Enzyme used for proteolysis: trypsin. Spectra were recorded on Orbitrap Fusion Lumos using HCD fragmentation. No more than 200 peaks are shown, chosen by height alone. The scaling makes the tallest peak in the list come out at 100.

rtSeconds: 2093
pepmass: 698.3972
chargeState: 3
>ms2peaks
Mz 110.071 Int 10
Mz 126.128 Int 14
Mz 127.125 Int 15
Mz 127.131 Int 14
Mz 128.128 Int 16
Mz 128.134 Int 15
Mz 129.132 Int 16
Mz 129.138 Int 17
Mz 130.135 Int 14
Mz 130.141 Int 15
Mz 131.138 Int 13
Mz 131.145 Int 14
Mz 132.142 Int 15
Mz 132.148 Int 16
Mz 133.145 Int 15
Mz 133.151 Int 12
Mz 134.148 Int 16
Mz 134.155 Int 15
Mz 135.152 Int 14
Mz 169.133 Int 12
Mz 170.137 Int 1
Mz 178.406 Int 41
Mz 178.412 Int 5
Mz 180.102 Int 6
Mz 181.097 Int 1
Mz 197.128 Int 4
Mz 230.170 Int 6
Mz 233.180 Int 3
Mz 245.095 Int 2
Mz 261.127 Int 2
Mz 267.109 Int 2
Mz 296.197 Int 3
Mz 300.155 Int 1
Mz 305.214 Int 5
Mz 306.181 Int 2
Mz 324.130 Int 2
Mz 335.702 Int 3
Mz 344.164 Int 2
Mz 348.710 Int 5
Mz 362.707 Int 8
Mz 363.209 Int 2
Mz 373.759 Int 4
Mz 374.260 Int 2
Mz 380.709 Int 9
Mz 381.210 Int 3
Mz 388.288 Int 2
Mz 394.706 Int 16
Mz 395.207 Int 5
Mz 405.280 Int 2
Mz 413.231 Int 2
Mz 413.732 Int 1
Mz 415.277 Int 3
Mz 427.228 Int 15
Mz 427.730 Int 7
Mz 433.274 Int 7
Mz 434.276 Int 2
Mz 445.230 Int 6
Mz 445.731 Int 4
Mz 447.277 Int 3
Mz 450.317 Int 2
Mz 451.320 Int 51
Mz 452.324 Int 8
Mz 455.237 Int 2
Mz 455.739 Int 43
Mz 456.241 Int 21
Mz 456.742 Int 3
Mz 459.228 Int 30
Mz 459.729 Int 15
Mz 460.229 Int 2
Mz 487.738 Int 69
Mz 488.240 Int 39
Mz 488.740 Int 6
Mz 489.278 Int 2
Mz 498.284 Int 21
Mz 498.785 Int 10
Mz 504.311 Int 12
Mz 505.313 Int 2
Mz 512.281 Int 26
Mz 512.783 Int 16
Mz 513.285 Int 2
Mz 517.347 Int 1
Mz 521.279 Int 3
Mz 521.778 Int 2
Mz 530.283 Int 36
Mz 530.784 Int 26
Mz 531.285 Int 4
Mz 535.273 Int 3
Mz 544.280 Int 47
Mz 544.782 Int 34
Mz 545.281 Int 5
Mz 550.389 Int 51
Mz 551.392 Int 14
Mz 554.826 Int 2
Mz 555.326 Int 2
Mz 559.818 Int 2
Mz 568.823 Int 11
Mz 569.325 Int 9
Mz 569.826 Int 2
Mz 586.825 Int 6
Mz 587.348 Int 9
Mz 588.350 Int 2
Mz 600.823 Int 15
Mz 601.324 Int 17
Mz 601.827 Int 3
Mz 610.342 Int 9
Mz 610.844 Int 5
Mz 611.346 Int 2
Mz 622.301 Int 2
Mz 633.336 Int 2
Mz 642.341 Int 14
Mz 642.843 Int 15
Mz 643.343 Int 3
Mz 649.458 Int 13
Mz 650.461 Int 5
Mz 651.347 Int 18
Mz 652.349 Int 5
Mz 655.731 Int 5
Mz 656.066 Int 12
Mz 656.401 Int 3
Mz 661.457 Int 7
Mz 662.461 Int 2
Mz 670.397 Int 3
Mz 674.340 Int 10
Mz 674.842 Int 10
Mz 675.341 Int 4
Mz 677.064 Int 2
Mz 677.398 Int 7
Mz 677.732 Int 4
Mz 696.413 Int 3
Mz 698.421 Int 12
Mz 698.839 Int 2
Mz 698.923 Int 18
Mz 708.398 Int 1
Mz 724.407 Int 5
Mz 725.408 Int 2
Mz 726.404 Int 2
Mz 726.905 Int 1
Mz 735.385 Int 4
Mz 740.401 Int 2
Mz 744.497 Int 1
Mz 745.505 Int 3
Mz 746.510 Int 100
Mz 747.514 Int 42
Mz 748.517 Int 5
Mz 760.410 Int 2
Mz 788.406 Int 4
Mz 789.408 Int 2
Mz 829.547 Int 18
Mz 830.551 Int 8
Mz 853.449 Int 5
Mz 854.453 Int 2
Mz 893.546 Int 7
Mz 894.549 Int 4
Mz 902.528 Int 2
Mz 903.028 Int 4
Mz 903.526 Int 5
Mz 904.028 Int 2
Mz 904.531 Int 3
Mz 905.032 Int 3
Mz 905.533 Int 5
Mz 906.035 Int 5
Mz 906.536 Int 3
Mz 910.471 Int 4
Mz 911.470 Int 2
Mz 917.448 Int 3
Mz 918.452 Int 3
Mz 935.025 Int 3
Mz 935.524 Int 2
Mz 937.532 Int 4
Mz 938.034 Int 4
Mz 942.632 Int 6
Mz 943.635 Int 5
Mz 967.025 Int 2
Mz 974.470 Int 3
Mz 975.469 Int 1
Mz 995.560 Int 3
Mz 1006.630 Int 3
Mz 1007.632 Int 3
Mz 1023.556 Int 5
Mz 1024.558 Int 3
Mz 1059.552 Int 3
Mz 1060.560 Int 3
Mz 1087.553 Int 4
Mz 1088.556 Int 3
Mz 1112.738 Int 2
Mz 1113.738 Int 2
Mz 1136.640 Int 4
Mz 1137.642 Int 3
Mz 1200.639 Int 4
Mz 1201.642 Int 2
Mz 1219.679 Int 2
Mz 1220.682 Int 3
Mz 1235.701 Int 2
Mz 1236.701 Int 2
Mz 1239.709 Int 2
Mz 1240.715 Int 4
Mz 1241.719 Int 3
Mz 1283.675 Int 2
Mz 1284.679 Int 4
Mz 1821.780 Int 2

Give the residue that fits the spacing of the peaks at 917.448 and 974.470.
The distance between the peaks is 57.022, which fits the residue mass of glycine (G), 57.021.

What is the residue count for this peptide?
Length: 13 residues.

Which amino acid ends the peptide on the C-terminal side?
Lysine, symbol K.

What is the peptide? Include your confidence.
(tmtpro)-QAM(ox)HEGLLM(ox)PVVK(tmtpro) (confident)

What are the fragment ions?
- 110.071: Imm-H
- 126.128: reporter ion
- 127.125: reporter ion
- 127.131: reporter ion
- 128.128: reporter ion
- 128.134: reporter ion
- 129.132: reporter ion
- 129.138: reporter ion
- 130.135: reporter ion
- 130.141: reporter ion
- 131.138: reporter ion
- 131.145: reporter ion
- 132.142: reporter ion
- 132.148: reporter ion
- 133.145: reporter ion
- 133.151: reporter ion
- 134.148: reporter ion
- 134.155: reporter ion
- 135.152: reporter ion
- 169.133: int PV-CO
- 170.137: int PV-CO+i
- 197.128: int PV
- 245.095: int M(ox)P
- 261.127: int LM(ox)
- 267.109: int HE
- 296.197: int PVV
- 300.155: int EGL
- 305.214: intact tag
- 324.130: int HEG
- 344.164: int M(ox)PV
- 373.759: y4²⁺
- 374.260: y4²⁺+i
- 394.706: b4²⁺
- 395.207: b4²⁺+i
- 405.280: a1
- 415.277: y5-CH4SO²⁺
- 433.274: b1
- 434.276: b1+i
- 447.277: y5²⁺
- 451.320: y1
- 452.324: y1+i
- 459.228: b5²⁺
- 459.729: b5²⁺+i
- 460.229: b5²⁺+2i
- 487.738: b6²⁺
- 488.240: b6²⁺+i
- 488.740: b6²⁺+2i
- 504.311: b2
- 505.313: b2+i
- 535.273: b7-H2O²⁺
- 544.280: b7²⁺
- 544.782: b7²⁺+i
- 545.281: b7²⁺+2i
- 550.389: y2
- 551.392: y2+i
- 587.348: b3-CH4SO
- 588.350: b3-CH4SO+i
- 600.823: b8²⁺
- 601.324: b8²⁺+i
- 601.827: b8²⁺+2i
- 633.336: b3-H2O
- 649.458: y3
- 650.461: y3+i
- 651.347: b3
- 652.349: b3+i
- 674.340: b9²⁺
- 674.842: b9²⁺+i
- 675.341: b9²⁺+2i
- 677.064: precursor-CH4SO³⁺
- 724.407: b4-CH4SO
- 725.408: b4-CH4SO+i
- 746.510: y4
- 747.514: y4+i
- 748.517: y4+2i
- 760.410: a4
- 788.406: b4
- 789.408: b4+i
- 829.547: y5-CH4SO
- 830.551: y5-CH4SO+i
- 853.449: b5-CH4SO
- 854.453: b5-CH4SO+i
- 893.546: y5
- 894.549: y5+i
- 910.471: b6-CH4SO
- 911.470: b6-CH4SO+i
- 917.448: b5
- 918.452: b5+i
- 942.632: y6-CH4SO
- 943.635: y6-CH4SO+i
- 974.470: b6
- 975.469: b6+i
- 1006.630: y6
- 1007.632: y6+i
- 1023.556: b7-CH4SO
- 1024.558: b7-CH4SO+i
- 1059.552: a7
- 1060.560: a7+i
- 1087.553: b7
- 1088.556: b7+i
- 1112.738: y8-CH4SO
- 1113.738: y8-CH4SO+i
- 1136.640: b8-CH4SO
- 1137.642: b8-CH4SO+i
- 1200.639: b8
- 1201.642: b8+i
- 1283.675: b9-CH4SO

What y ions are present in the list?
y1, y2, y3, y4, y5 and y6.

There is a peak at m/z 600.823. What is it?
The signal at m/z 600.823 is annotated b8²⁺: the first 8 residues (QAMHEGLL), charge 2+.

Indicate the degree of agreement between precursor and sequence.
Compared with the calculated m/z (698.3963), the error amounts to +1.3 ppm.

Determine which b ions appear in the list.
b1, b2, b3, b4, b5, b6, b7, b8 and b9.